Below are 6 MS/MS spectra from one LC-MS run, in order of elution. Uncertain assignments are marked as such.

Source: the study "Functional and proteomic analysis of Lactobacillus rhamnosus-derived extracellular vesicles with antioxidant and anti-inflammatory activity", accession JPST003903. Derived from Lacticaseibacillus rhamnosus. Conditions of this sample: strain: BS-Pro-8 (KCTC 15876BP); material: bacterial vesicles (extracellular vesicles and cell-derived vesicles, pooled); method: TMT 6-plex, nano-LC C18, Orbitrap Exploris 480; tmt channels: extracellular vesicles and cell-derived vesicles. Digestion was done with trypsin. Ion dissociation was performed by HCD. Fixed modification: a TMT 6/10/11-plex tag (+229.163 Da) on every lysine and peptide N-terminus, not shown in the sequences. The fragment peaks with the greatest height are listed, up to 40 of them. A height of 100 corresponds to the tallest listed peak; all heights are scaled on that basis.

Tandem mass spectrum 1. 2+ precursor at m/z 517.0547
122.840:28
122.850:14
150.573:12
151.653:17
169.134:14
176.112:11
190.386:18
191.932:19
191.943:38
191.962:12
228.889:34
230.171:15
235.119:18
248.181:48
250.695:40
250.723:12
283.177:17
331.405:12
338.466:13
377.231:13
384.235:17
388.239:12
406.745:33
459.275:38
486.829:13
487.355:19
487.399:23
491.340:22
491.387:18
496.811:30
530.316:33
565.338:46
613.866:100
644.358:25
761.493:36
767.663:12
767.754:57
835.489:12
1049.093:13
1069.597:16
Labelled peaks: none made
Assignment: not identified
Precursor neutral mass: 1032.095 Da

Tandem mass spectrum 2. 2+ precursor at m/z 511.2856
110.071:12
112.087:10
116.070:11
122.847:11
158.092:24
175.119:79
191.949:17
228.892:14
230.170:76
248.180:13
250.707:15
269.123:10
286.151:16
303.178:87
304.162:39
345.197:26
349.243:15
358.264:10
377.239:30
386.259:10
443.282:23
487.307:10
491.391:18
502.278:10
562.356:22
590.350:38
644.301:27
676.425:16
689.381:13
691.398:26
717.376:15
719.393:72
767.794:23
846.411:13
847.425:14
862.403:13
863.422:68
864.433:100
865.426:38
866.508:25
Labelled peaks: immonium R-NH3 = 112.087, y1-NH3 = 158.092, y1 = 175.119, tag ion = 230.170, y2-NH3 = 286.151, y2 = 303.178, a2 = 358.264, b2 = 386.259, b3 = 443.282, prec-H2O++ = 502.278, a4 = 562.356, b4 = 590.350, a5 = 691.398, b5 = 719.393
Assignment: GVGFEQR
Match confidence: 75%
Precursor neutral mass: 1020.557 Da

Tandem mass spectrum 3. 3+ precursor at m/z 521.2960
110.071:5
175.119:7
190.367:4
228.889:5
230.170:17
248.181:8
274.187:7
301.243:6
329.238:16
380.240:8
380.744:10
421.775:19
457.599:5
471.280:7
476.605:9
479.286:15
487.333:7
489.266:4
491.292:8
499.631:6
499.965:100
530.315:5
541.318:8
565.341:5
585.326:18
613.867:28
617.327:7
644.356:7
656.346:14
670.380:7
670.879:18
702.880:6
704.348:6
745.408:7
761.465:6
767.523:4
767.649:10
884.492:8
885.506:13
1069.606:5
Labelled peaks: y1 = 175.119, tag ion = 230.170, a1 = 301.243, b1 = 329.238, prec-CH4SO+++ = 499.965, b3 = 541.318, y8-CH4SO++ = 585.326, y8++ = 617.327, b4 = 656.346
Assignment: VPDDM[Oxidation]LNKR
Match confidence: 55%
Precursor neutral mass: 1560.866 Da

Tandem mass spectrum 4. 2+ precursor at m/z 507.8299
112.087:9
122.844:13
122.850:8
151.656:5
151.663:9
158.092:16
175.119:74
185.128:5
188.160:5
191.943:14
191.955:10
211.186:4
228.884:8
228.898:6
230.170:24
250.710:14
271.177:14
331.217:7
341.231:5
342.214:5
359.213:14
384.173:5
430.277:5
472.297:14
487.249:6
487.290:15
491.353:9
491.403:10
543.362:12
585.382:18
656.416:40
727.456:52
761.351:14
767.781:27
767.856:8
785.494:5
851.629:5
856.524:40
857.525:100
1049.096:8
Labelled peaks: immonium R-NH3 = 112.087, y1-NH3 = 158.092, y1 = 175.119, internal LA = 185.128, tag ion = 230.170, y2-NH3 = 271.177, a1 = 331.217, y3-H2O = 341.231, y3-NH3 = 342.214, b1 = 359.213, y4 = 430.277, b2 = 472.297, y5 = 543.362, b3 = 585.382, b4 = 656.416, b5 = 727.456
Assignment: EILAALR
Match confidence: 70%
Competing matches: ELLAAIR 15%
The sequence fits with Ile and with Leu.
Precursor neutral mass: 1013.645 Da

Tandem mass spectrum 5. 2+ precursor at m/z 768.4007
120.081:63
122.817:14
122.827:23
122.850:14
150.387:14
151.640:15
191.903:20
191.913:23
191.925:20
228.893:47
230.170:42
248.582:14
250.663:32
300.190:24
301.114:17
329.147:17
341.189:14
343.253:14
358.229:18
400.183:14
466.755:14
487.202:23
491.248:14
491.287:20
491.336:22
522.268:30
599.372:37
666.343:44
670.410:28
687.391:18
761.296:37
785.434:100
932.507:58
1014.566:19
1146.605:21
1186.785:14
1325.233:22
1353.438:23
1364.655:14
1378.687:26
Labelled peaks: immonium F = 120.081, tag ion = 230.170, internal DNA = 301.114, internal VDN = 329.147, internal VDNA = 400.183, b4 = 599.372, b5 = 670.410, b6 = 785.434, b7 = 932.507, b9 = 1146.605
Assignment: GQALADFVDNAVS
Match confidence: 80%
Precursor neutral mass: 1534.787 Da

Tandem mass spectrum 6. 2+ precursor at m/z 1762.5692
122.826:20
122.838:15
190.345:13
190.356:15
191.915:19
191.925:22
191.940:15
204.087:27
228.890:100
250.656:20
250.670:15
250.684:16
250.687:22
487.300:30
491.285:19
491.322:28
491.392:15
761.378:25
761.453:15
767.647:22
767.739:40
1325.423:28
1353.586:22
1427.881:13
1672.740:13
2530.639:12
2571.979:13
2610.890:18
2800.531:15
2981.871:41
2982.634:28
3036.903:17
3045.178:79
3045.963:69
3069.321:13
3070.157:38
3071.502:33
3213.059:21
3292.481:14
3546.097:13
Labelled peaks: none made
Assignment: not identified
Precursor neutral mass: 3523.124 Da